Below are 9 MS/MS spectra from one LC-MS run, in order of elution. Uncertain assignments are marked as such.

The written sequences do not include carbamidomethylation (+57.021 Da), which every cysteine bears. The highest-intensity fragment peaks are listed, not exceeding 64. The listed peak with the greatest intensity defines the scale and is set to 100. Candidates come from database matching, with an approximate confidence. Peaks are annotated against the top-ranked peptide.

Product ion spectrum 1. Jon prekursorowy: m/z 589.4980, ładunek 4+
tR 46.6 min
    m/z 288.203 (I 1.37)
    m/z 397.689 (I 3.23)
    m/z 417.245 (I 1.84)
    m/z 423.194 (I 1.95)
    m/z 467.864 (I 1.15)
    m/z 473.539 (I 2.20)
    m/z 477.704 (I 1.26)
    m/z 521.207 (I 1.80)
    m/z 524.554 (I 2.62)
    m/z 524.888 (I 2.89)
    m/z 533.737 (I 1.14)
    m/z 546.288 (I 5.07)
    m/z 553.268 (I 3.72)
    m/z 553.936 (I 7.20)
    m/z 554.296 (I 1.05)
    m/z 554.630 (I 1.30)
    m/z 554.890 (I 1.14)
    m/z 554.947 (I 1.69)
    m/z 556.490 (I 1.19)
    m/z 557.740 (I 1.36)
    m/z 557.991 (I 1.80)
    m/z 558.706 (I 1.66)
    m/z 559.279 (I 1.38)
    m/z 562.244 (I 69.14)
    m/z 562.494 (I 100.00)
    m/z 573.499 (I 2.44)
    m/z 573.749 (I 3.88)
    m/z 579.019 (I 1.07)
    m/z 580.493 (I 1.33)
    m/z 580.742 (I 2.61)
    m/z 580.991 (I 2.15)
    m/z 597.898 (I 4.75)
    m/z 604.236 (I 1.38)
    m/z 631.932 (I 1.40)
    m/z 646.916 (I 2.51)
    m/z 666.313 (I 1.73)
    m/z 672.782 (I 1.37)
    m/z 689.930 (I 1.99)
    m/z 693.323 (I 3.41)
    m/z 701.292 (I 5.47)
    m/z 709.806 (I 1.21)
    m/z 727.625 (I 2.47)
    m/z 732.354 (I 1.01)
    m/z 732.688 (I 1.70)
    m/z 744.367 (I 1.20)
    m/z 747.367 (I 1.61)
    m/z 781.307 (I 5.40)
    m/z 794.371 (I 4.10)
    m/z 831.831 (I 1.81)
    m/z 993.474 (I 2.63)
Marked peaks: [(288.203, "y2 +LR"), (417.245, "y3 +E"), (546.288, "y4 +E"), (693.323, "y5 +M(ox)"), (794.371, "y6 +T"), (397.689, "y6 2+"), (477.704, "b8 2+"), (672.782, "b12 2+"), (701.292, "b13 2+ +G"), (467.864, "b13 3+"), (781.307, "b14 2+ +C"), (521.207, "b14 3+"), (831.831, "b15 2+ +T"), (554.890, "b15 3+"), (646.916, "b17 3+ +M(ox)E"), (689.930, "b18 3+ +E"), (727.625, "b19 3+ +L"), (573.499, "prec-CH4SO 4+"), (573.749, "prec-CH4SO 4+ isotope")]
Matches:
* N(deam)QRNESSHGGEFGCTM(ox)EELR | 0.35
* NQRN(deam)ESSHGGEFGCTM(ox)EELR | 0.20
* NQ(deam)RNESSHGGEFGCTM(ox)EELR | 0.15
* another sequence or form | 0.30
These differ only in where the modification sits.

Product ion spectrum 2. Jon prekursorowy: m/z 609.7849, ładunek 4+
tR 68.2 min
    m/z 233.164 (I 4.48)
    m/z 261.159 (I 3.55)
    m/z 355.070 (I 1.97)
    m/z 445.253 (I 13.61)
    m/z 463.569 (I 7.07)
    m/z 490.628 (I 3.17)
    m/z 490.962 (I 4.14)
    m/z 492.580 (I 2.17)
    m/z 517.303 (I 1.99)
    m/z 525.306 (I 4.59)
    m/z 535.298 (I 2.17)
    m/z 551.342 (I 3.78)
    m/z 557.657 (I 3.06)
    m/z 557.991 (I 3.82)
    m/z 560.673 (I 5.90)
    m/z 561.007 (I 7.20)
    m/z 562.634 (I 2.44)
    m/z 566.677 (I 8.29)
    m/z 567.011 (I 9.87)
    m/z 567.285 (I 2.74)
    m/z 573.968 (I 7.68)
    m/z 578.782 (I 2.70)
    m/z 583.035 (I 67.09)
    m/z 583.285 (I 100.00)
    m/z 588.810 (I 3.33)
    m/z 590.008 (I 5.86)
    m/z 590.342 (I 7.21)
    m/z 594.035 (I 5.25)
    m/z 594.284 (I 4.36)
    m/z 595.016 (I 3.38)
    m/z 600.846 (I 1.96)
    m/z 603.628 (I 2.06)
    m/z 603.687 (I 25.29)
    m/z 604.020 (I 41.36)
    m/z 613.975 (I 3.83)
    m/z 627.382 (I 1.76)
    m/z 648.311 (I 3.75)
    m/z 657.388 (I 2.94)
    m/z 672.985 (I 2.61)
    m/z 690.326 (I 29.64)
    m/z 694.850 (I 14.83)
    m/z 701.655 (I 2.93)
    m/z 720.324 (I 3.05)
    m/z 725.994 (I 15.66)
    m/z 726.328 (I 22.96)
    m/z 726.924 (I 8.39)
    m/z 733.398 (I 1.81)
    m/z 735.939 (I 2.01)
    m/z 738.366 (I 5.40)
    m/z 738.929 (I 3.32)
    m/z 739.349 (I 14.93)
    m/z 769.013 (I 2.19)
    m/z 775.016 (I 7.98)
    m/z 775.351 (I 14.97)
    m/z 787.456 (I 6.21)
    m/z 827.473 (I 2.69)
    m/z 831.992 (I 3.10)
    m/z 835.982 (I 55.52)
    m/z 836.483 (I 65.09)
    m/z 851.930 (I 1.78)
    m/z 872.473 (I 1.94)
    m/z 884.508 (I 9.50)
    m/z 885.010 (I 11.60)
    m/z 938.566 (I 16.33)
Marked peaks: [(588.810, "y9 2+"), (694.850, "y11 2+ +PD"), (463.569, "y11 3+"), (738.366, "y12 2+ +S"), (492.580, "y12 3+"), (851.930, "y15 2+ +GGL"), (725.994, "y18 3+ +CCH(ox)"), (775.016, "y19 3+ +F"), (261.159, "b2 +IF"), (233.164, "a2"), (726.328, "y18 3+ isotope"), (775.351, "y19 3+ isotope")]
Matches:
* IFCCH(ox)GGLSPDLQSM(ox)EQIRR | 0.35
* another sequence or form | 0.65

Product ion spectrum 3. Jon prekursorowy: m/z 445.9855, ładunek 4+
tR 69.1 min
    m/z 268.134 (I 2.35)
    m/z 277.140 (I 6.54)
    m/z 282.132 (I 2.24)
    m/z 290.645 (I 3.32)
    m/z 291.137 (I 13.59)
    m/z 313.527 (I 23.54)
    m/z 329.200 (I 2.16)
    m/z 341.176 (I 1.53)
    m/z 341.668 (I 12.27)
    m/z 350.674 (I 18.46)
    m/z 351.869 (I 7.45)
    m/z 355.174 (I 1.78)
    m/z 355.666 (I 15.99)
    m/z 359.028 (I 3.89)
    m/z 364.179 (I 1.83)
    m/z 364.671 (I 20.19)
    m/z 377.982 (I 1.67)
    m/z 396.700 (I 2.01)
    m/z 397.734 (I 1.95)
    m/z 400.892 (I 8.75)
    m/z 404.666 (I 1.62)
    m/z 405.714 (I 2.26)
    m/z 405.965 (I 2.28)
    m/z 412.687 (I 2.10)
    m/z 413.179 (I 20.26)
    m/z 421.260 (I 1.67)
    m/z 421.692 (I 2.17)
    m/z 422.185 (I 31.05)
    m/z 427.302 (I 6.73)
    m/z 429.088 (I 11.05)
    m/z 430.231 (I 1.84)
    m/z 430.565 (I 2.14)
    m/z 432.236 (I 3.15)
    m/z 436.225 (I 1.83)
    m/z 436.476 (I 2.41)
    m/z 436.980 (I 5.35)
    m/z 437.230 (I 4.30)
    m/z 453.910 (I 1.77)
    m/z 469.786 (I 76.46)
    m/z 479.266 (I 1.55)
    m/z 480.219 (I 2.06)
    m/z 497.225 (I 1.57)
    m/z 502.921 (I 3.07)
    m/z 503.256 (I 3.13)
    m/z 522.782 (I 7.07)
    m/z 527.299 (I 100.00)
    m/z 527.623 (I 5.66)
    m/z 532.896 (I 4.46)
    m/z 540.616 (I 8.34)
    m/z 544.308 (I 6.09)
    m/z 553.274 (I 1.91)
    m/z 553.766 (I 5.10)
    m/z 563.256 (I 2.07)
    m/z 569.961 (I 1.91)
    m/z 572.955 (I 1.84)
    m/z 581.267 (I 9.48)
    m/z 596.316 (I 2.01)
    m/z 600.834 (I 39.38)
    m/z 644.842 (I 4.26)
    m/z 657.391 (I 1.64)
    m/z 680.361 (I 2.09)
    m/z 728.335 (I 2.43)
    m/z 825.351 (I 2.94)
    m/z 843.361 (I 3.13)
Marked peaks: [(544.308, "y5"), (657.391, "y6 +I"), (329.200, "y6 2+"), (421.260, "y8 2+ +AL"), (469.786, "y9 2+ +P"), (313.527, "y9 3+"), (527.299, "y10 2+ +D"), (351.869, "y10 3+"), (600.834, "y11 2+ +F"), (400.892, "y11 3+"), (480.219, "b4"), (581.267, "b5 +T"), (291.137, "b5 2+"), (728.335, "b6 +F"), (364.671, "b6 2+"), (843.361, "b7 +D"), (422.185, "b7 2+"), (563.256, "b5-H2O"), (282.132, "b5-H2O 2+"), (355.666, "b6-H2O 2+"), (825.351, "b7-H2O"), (413.179, "b7-H2O 2+"), (497.225, "b9-H2O 2+"), (553.766, "b10-H2O 2+"), (553.274, "a5")]
Matches:
* IHN(deam)NTFDPALIGDKPK | 0.65
* IHNN(deam)TFDPALIGDKPK | 0.25
* another sequence or form | 0.10
These differ only in where the modification sits.

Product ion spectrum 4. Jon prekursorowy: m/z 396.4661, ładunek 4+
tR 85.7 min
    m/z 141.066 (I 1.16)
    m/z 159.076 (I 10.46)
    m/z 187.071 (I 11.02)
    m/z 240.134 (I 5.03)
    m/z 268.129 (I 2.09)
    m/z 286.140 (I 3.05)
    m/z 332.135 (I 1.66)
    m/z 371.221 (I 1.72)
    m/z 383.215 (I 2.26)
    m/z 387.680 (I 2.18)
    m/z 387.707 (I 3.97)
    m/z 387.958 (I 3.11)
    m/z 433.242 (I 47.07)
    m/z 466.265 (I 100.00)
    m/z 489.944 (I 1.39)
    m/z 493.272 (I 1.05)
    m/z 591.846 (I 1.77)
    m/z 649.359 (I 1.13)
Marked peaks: [(383.215, "y3 +HAR"), (371.221, "y9 3+"), (591.846, "y10 2+ +A"), (649.359, "y11 2+ +D"), (433.242, "y11 3+"), (466.265, "y12 3+ +V"), (489.944, "y13 3+ +A"), (187.071, "b2 +N(deam)A"), (286.140, "b3 +V"), (268.129, "b3-H2O"), (159.076, "a2")]
Matches:
* N(deam)AVDAFRVNVIHAR | 0.90

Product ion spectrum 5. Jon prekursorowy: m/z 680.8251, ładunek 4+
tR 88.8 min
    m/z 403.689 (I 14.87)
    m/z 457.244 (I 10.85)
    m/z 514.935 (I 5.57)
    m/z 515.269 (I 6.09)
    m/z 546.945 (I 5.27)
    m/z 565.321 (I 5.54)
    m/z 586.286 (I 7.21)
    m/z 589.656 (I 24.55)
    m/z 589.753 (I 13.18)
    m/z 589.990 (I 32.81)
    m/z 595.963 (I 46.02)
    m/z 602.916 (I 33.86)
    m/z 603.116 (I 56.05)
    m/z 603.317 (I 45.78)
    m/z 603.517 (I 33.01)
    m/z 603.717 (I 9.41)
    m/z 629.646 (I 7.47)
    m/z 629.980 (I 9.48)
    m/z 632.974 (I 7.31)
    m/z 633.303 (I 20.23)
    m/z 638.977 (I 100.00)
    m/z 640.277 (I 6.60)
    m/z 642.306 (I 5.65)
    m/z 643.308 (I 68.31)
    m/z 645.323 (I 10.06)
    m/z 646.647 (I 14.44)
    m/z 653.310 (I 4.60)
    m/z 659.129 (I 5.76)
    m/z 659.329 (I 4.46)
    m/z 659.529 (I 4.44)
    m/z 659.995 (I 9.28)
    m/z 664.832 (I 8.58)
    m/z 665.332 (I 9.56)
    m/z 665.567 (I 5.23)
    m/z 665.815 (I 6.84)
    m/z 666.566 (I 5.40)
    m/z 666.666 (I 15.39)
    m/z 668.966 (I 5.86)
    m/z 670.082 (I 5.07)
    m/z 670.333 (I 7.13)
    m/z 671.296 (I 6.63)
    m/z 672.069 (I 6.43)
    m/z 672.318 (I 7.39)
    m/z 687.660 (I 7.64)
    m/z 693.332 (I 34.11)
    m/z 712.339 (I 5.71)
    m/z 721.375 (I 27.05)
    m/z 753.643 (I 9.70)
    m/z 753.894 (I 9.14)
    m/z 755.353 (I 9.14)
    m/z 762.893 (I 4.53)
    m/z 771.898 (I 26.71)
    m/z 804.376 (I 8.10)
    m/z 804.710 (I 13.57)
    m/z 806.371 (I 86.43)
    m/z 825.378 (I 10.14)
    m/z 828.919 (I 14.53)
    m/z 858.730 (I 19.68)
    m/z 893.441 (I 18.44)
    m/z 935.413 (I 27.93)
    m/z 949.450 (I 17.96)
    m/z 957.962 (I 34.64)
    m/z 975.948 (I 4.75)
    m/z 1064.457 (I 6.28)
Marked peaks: [(457.244, "y3 +FYK"), (586.286, "y4 +E"), (643.308, "y5 +G"), (806.371, "y6 +Y"), (403.689, "y6 2+"), (935.413, "y7 +E"), (1064.457, "y8 +E"), (589.753, "y9 2+ +N"), (640.277, "y10 2+ +T"), (664.832, "b11 2+"), (721.375, "b12 2+ +I"), (771.898, "b13 2+ +T"), (514.935, "b13 3+"), (828.919, "b14 2+ +N"), (893.441, "b15 2+ +E"), (595.963, "b15 3+"), (957.962, "b16 2+ +E"), (638.977, "b16 3+"), (693.332, "b17 3+ +Y"), (712.339, "b18 3+ +G"), (755.353, "b19 3+ +E"), (804.376, "b20 3+ +F"), (858.730, "b21 3+ +Y"), (762.893, "b13-H2O 2+"), (949.450, "b16-NH3 2+"), (515.269, "b13 3+ isotope"), (665.332, "b11 2+ isotope"), (804.710, "b20 3+ isotope")]
Matches:
* TKPIW(kyn)TRNPDDITNEEYGEFYK | 0.75
* another sequence or form | 0.25

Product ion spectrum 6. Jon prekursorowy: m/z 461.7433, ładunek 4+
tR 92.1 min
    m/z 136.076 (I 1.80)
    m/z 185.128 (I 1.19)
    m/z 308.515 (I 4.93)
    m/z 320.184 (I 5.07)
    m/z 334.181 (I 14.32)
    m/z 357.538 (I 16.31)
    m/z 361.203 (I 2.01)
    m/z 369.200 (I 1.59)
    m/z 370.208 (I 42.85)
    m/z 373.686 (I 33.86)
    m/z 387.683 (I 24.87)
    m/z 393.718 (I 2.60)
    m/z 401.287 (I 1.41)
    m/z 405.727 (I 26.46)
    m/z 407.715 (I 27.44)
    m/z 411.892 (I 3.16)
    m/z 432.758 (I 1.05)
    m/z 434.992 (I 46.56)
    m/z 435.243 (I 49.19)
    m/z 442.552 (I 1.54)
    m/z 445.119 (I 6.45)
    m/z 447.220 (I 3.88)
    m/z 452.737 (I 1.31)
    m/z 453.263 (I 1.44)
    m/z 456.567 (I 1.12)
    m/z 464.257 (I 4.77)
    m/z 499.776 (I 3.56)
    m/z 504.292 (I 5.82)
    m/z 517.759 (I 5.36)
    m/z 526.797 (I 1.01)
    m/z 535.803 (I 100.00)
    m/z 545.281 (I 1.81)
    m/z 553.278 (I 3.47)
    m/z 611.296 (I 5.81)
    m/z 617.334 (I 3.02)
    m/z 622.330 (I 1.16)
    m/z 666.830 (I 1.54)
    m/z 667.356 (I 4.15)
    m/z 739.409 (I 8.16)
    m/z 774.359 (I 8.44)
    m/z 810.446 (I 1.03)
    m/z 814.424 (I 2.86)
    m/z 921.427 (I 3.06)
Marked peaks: [(739.409, "y7"), (370.208, "y7 2+"), (810.446, "y8 +A"), (405.727, "y8 2+"), (308.515, "y9 3+ +I"), (535.803, "y10 2+ +F"), (357.538, "y10 3+"), (617.334, "y11 2+ +Y"), (411.892, "y11 3+"), (611.296, "b5"), (774.359, "b6 +Y"), (387.683, "b6 2+"), (921.427, "b7 +F"), (517.759, "b8 2+ +I"), (553.278, "b9 2+ +A"), (361.203, "y7-H2O 2+"), (453.263, "y9-H2O 2+"), (526.797, "y10-H2O 2+"), (185.128, "int IA"), (136.076, "immonium Y")]
Matches:
* IH(ox)ACLYFIAPTGHSLK | 0.35
* another sequence or form | 0.65

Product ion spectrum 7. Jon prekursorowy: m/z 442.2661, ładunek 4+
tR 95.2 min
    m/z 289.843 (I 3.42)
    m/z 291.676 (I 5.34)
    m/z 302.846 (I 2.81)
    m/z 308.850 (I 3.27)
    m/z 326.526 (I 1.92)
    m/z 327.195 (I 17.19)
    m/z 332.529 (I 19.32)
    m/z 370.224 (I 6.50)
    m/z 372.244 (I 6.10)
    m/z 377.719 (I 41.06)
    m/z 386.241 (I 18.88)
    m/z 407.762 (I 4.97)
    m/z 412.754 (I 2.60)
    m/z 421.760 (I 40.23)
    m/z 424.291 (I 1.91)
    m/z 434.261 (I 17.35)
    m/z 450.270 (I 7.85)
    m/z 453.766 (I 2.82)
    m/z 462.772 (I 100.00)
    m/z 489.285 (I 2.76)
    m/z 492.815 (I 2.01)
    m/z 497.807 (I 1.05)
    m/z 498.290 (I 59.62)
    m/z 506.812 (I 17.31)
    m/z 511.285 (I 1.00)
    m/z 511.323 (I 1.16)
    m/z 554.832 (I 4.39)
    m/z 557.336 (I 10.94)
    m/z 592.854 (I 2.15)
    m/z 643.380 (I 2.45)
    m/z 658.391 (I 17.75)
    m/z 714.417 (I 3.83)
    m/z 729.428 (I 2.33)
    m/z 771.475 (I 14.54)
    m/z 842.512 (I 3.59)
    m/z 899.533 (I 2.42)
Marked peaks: [(291.676, "y5 2+"), (327.195, "y6 2+ +A"), (377.719, "y7 2+ +T"), (434.261, "y8 2+ +I"), (289.843, "y8 3+"), (462.772, "y9 2+ +G"), (308.850, "y9 3+"), (498.290, "y10 2+ +A"), (332.529, "y10 3+"), (554.832, "y11 2+ +I"), (370.224, "y11 3+"), (424.291, "b4"), (511.323, "b5 +S"), (658.391, "b6 +F"), (771.475, "b7 +I"), (386.241, "b7 2+"), (842.512, "b8 +A"), (421.760, "b8 2+"), (899.533, "b9 +G"), (450.270, "b9 2+"), (506.812, "b10 2+ +I"), (557.336, "b11 2+ +T"), (592.854, "b12 2+ +A"), (453.766, "y9-H2O 2+"), (489.285, "y10-H2O 2+"), (412.754, "b8-H2O 2+"), (497.807, "b10-H2O 2+"), (643.380, "int PVVSFI")]
Matches:
* KPVVSFIAGITAPPGRR | 0.99

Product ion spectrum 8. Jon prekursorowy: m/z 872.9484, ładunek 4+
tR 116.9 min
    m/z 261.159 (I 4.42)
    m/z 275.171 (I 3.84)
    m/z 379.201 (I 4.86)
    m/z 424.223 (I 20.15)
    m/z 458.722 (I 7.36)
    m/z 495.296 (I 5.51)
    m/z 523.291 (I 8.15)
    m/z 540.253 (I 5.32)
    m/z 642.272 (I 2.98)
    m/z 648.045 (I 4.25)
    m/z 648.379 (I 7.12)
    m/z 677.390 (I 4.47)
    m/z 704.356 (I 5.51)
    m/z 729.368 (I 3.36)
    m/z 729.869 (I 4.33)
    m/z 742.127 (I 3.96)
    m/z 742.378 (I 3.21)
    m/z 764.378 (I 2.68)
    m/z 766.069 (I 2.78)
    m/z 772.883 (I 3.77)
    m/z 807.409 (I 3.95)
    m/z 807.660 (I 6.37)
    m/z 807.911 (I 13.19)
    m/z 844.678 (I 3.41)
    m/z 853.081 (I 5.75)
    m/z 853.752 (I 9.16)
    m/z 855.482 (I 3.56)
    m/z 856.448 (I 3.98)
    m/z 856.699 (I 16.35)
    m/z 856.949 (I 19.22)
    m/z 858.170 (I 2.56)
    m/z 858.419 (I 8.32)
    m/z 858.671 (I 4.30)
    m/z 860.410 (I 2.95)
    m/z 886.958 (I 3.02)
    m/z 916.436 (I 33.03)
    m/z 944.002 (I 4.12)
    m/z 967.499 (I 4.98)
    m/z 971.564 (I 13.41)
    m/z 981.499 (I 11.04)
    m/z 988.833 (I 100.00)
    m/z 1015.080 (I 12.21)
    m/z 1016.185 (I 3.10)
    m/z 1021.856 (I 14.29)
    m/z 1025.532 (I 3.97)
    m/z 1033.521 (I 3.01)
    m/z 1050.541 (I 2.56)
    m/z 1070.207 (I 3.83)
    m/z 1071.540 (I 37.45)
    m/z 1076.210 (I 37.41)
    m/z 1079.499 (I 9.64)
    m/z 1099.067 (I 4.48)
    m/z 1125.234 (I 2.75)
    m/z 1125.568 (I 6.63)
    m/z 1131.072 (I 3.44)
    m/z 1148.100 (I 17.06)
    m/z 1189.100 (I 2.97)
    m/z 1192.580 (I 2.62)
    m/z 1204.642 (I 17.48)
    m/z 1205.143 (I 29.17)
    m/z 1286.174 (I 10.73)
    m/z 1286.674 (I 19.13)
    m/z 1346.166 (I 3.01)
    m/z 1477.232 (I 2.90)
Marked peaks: [(275.171, "y2 +QK"), (704.356, "y6"), (916.436, "y8 +PD"), (458.722, "y8 2+"), (1079.499, "y9 +Y"), (540.253, "y9 2+"), (1192.580, "y10 +I"), (981.499, "y17 2+"), (988.833, "y25 3+"), (1021.856, "y26 3+ +V"), (1076.210, "y27 3+ +Y"), (807.409, "y27 4+"), (1125.234, "y28 3+ +F"), (261.159, "b2 +LF"), (424.223, "b3 +Y"), (523.291, "b4 +V"), (1148.100, "b19 2+"), (1204.642, "b20 2+ +I"), (1286.174, "b21 2+ +Y"), (1071.540, "b27 3+"), (1025.532, "b17-H2O 2+"), (495.296, "a4"), (856.448, "prec-CH4SO 4+"), (642.272, "int PDGKED"), (807.660, "y27 4+ isotope"), (807.911, "y27 4+ 2nd isotope"), (856.699, "prec-CH4SO 4+ isotope"), (856.949, "prec-CH4SO 4+ 2nd isotope"), (1125.568, "y28 3+ isotope"), (1205.143, "b20 2+ isotope"), (1286.674, "b21 2+ isotope")]
Matches:
* LFYVPQRPYM(ox)TLGTLRDQVIYPDGKEDQK as its M+2 isotope | 0.75
* LFYVP(ox)QRPYMTLGTLRDQVIYPDGKEDQK as its M+2 isotope | 0.05
* LFYVPQRP(ox)YMTLGTLRDQVIYPDGKEDQK as its M+2 isotope | 0.05
These differ only in where the modification sits.

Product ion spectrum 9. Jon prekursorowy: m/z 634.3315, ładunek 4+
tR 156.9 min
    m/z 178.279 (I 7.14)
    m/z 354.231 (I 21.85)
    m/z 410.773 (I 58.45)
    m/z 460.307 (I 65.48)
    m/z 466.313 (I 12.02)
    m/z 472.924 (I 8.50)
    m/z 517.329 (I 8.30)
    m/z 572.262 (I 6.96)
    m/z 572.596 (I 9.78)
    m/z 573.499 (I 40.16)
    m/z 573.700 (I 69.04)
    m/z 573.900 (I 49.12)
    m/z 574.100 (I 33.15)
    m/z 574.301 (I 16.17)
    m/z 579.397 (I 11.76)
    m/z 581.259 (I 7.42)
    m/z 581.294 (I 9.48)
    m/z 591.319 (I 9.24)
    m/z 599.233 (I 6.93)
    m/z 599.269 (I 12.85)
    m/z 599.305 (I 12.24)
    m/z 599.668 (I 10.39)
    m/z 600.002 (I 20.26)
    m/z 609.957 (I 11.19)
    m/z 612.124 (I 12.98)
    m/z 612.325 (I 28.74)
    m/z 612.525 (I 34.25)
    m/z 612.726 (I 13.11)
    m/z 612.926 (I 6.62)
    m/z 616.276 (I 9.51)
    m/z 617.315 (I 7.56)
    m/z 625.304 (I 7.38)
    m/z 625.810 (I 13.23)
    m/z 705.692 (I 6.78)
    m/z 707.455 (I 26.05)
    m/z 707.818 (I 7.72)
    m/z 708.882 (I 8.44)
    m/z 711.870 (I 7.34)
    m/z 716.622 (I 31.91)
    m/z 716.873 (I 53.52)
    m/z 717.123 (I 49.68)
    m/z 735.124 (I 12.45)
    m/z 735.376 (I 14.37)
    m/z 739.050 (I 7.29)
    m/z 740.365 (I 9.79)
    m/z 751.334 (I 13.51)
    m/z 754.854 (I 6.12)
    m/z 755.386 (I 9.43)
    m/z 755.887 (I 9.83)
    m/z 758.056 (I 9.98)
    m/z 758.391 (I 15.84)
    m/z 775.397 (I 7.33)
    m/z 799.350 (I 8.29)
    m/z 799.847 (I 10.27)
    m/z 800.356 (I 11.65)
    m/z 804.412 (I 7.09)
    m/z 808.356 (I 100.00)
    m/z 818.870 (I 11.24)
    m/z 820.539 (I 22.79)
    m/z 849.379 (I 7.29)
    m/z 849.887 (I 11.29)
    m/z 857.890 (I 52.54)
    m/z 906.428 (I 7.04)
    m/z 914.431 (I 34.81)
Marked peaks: [(707.818, "y11 2+"), (751.334, "y12 2+ +S"), (808.356, "y13 2+ +N"), (857.890, "y14 2+ +V"), (572.262, "y14 3+"), (914.431, "y15 2+ +L"), (609.957, "y15 3+"), (466.313, "b4"), (579.397, "b5 +L"), (707.455, "b6 +Q"), (354.231, "b6 2+"), (820.539, "b7 +L"), (410.773, "b7 2+"), (460.307, "b8 2+ +V"), (517.329, "b9 2+ +N"), (799.350, "y13-H2O 2+"), (799.847, "y13-NH3 2+"), (572.596, "y14 3+ isotope")]
Matches:
* RPLVLQLVNSTTEYAEFLH(ox)CK | 0.30
* another sequence or form | 0.70

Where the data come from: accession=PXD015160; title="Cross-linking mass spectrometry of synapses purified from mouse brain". Biological source: Mus musculus. Recorded for this sample: material: hippocampal synaptosomes; treatment: DSSO cross-linking. The digest was prepared with trypsin. Fragmentation: CID; instrument: LTQ Orbitrap.